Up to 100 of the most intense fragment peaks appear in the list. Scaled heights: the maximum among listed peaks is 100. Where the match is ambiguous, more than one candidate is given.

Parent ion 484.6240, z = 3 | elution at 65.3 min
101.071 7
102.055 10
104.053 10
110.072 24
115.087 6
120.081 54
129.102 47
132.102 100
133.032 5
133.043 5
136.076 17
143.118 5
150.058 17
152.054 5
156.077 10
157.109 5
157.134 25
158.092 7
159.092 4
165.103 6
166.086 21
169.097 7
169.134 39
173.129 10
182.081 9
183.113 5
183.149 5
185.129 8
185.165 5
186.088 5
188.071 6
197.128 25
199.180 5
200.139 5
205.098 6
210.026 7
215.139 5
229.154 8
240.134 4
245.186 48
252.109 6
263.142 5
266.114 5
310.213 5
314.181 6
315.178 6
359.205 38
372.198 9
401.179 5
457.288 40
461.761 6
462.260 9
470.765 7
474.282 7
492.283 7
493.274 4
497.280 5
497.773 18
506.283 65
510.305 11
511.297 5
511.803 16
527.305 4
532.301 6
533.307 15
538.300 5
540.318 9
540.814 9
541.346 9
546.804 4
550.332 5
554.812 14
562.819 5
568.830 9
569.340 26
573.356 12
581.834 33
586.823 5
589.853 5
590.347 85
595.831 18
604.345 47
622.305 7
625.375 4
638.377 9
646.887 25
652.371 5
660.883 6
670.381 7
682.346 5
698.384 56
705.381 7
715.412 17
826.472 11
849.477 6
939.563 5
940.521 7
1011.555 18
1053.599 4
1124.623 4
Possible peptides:
#1 RTTPLEKNAPVLL (near certain, 99%)
Formula: C65H114N18O19 | Monoisotopic mass: 1450.8508 Da | Precursor mass error: -0.4 ppm | Share of listed intensity explained: 37% | Protein match: Glucose-6-phosphate isomerase (GPI, P06744) | Protein positions: 308-320 | Measured neutral mass: 1450.850 Da | Stretches of unproven order: R1-T3, P4-L5
Ions assigned: 102.055 is imm(E) | 132.102 is y1 | 245.186 is y2 | 310.213 is int. PVL | 314.181 is int. KNA | 359.205 is b3 | 461.761 is b8-18(2+) | 470.765 is b8(2+) | 497.280 is b9-18(2+) | 497.773 is b9-17(2+) | 506.283 is b9(2+) | 541.346 is a5 | 554.812 is b10(2+) | 569.340 is b5 | 595.831 is b11-17(2+) | 604.345 is b11(2+) | 652.371 is b12-17(2+) | 660.883 is b12(2+) | 698.384 is b6 | 826.472 is b7 | 940.521 is b8 | 1011.555 is b9

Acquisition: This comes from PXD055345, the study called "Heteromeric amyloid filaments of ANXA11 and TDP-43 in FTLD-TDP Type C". Derived from Homo sapiens. The sample: material: prefrontal cortex, sarkosyl-insoluble filament extract; clinical group: FTLD-TDP type C; extract: sarkosyl-insoluble, chymotrypsin digest; fraction: 3. Enzyme used for proteolysis: chymotrypsin. Fragmentation was carried out by HCD, with Q Exactive Plus as the instrument.